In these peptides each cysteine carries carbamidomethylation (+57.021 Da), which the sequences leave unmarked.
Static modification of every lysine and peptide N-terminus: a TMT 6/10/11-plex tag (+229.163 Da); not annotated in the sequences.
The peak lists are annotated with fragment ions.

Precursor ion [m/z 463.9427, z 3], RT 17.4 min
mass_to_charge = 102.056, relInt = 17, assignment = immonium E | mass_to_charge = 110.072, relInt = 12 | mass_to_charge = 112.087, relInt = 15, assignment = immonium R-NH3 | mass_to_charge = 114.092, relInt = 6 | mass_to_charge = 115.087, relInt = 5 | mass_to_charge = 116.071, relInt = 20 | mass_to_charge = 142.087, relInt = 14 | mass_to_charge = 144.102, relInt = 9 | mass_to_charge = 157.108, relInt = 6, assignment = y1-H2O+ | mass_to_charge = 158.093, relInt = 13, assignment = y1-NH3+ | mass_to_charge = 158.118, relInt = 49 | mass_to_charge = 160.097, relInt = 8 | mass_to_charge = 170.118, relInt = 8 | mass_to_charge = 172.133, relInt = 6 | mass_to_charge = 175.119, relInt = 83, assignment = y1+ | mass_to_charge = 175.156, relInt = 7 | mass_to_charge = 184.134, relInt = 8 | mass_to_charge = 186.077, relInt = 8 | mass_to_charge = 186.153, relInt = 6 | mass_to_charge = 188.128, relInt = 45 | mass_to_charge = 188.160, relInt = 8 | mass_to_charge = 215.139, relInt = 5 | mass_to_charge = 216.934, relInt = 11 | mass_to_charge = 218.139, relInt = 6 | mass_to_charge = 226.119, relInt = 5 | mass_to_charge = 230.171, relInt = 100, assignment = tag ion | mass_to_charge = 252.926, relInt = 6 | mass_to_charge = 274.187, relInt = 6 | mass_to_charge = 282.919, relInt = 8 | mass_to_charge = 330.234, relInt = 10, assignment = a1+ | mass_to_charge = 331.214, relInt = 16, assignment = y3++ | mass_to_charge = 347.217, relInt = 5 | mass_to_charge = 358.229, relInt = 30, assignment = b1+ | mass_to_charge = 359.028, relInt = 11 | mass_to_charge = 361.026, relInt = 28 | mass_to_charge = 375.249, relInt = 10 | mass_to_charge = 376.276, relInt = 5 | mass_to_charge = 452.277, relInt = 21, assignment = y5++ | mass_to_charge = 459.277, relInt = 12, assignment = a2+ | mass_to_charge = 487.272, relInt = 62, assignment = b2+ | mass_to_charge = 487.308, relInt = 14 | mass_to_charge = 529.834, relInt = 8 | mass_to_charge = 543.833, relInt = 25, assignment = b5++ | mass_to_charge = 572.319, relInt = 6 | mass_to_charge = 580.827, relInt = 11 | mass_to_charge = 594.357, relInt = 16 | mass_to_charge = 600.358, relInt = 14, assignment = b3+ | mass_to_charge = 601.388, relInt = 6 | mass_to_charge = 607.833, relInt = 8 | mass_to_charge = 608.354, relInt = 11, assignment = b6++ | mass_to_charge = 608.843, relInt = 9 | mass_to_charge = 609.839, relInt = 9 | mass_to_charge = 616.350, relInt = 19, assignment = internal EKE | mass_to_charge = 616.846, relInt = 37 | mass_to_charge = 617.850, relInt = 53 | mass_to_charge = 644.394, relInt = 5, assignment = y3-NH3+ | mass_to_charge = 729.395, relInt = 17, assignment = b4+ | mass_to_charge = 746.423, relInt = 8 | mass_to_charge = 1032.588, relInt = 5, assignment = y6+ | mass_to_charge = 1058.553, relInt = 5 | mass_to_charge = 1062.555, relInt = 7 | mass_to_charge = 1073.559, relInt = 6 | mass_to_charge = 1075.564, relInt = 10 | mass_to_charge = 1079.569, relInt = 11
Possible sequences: {"QEIEKER": "80%", "QELEKER": "15%"}

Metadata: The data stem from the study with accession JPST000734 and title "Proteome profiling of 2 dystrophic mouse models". The biological material was derived from Mus musculus. The sample: strain: C57BL/6 background; material: tibialis anterior muscle; health: mixed: healthy and Duchenne muscular dystrophy models; time: 16 weeks of age; multiplexed genotypes: wild type, mdx, mdx52 (3 mice each); fraction: IEF fraction 70. Proteins were proteolysed with trypsin. Fragmentation: HCD; instrument: Q Exactive.